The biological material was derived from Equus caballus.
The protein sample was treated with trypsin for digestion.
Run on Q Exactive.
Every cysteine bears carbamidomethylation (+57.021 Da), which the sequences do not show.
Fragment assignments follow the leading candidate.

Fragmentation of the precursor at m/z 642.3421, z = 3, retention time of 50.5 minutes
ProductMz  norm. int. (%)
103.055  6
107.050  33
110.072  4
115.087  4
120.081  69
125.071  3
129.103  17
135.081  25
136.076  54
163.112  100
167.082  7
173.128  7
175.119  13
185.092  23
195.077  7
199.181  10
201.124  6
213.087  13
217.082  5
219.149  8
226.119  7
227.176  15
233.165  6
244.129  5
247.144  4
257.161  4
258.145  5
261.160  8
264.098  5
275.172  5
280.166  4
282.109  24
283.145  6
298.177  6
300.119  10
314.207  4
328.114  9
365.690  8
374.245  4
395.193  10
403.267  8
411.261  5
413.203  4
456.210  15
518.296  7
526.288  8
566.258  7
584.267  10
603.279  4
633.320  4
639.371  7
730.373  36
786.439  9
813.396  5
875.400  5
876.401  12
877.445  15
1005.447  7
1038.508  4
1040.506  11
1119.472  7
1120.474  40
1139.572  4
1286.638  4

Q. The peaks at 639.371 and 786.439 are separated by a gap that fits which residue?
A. The match is phenylalanine (F): gap 147.068, residue mass 147.068.

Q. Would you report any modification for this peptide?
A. No.

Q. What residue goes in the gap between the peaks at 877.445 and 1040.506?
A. The two peaks differ by 163.061; this matches tyrosine (Y), residue mass 163.063.

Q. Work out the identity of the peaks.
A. 275.17: y2 | 403.27: y3 | 518.30: y4 | 633.32: y5 | 730.37: y6 | 365.69: y6^2+ | 877.45: y7 | 1040.51: y8 | 1139.57: y9 | 1286.64: y10 | 213.09: b2 | 300.12: b3 | 413.20: b4 | 526.29: b5 | 639.37: b6 | 786.44: b7 | 129.10: y1-18 | 257.16: y2-18 | 258.15: y2-17 | 195.08: b2-18 | 282.11: b3-18 | 395.19: b4-18 | 185.09: a2 | 173.13: SI-28 internal | 199.18: II-28 internal | 201.12: SI internal | 219.15: FV-28 internal | 227.18: II internal | 233.17: LF-28 internal | 244.13: DK internal | 247.14: FV internal | 261.16: LF internal | 280.17: PSI-18 internal | 298.18: PSI internal | 314.21: SII internal | 328.11: PDD internal | 374.25: ILF internal | 411.26: PSII internal | 456.21: PDDK internal | 584.27: PDDKQ internal | 120.08: F immonium | 136.08: Y immonium

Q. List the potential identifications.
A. DPSIILFVYFPDDKQK (prob. 99%)

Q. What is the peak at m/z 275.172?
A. Ion: y2. m/z: 275.172. Corresponds to the last 2 residues (QK), charge 1+.

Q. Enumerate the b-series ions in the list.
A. b2, b3, b4, b5, b6 and b7.

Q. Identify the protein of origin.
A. Lipocalin/cytosolic fatty-acid binding domain-containing protein (LOC100050100, A0A9L0RPN5), residues 124 to 139.

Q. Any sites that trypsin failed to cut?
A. 1 in total, after K14.